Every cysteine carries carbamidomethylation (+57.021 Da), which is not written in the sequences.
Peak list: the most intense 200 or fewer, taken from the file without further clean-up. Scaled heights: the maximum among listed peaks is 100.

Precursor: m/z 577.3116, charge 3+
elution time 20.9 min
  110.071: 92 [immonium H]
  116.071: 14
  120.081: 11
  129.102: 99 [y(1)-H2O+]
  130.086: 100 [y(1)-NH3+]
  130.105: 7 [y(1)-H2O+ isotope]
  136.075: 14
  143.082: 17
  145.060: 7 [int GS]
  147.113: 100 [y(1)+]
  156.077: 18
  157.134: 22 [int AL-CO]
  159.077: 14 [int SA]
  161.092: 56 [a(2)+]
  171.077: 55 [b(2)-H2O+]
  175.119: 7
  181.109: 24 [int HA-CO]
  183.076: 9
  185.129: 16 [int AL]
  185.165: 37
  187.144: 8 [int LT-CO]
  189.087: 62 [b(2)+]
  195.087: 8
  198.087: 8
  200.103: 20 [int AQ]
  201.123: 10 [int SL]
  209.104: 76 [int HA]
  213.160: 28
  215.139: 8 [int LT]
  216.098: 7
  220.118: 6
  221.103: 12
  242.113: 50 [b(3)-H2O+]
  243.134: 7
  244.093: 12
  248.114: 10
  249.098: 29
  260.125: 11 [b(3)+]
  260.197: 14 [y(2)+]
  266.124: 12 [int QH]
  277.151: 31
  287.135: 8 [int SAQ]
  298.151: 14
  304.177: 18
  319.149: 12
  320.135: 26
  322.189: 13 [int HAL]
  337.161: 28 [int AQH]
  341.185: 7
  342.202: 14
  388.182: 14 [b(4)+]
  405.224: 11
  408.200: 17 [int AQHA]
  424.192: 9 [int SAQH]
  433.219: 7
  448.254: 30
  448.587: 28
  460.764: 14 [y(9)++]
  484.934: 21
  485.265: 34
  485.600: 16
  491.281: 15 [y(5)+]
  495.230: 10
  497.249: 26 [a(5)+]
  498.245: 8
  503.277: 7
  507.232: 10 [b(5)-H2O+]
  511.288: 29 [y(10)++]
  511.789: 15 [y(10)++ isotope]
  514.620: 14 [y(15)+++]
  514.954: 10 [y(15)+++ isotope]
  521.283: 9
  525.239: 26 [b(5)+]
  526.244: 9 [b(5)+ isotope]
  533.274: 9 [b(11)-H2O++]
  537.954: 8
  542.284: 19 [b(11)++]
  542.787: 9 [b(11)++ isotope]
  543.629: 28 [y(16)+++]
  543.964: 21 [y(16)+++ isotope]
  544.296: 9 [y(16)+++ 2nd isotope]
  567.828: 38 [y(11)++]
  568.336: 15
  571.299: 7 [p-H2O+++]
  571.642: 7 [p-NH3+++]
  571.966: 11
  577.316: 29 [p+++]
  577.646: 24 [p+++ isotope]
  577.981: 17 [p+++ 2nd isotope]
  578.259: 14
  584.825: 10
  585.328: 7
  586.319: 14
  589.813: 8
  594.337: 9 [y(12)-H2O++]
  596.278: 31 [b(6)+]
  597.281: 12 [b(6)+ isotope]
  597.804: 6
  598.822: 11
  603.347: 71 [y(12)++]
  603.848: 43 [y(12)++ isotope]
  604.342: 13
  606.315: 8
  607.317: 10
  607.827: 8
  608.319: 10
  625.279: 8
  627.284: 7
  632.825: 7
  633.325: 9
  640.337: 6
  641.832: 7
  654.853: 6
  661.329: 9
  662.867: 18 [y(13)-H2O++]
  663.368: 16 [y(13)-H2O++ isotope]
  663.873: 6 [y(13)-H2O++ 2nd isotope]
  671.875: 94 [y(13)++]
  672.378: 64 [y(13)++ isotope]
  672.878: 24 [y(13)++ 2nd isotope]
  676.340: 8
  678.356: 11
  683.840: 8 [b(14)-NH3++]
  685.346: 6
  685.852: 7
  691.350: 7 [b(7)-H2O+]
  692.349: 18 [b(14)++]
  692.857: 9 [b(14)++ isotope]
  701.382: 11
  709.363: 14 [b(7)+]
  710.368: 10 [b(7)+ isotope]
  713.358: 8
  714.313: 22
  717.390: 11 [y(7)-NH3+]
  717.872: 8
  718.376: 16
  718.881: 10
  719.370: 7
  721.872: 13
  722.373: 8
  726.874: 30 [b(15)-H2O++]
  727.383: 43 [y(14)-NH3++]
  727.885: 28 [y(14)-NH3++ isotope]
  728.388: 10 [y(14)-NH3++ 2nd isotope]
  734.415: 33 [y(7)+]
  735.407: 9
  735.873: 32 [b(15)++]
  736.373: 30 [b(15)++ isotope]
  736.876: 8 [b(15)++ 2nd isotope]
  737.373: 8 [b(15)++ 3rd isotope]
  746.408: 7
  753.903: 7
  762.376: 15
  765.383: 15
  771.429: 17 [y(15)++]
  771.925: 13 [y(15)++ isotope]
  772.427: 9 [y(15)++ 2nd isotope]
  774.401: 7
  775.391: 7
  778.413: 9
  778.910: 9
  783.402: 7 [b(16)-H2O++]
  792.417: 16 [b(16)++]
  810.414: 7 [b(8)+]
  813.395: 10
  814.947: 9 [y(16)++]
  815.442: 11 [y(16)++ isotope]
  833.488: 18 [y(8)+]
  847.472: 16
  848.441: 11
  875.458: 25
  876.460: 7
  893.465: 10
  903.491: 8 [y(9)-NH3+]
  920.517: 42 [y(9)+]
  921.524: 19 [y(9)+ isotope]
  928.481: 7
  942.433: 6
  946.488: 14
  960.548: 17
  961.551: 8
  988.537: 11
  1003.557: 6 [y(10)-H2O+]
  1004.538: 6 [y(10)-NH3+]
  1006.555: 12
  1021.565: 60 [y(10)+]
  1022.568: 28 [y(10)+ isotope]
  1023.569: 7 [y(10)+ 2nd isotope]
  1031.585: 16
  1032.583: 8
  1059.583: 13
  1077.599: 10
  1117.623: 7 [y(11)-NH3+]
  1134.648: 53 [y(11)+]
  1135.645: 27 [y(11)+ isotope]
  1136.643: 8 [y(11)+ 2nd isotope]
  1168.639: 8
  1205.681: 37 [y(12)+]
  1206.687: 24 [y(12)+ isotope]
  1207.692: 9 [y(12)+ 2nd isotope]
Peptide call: TSAQHALTSVSRGSSLK
Est. probability: 0.99
Mass error: +0.6 ppm
Share of listed intensity explained: 67%
Bond coverage: 15 of 16
Observed mass: 1728.913 Da

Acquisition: Sample conditions: run type: standard. Fragmentation method: HCD. Material: synthetic peptides.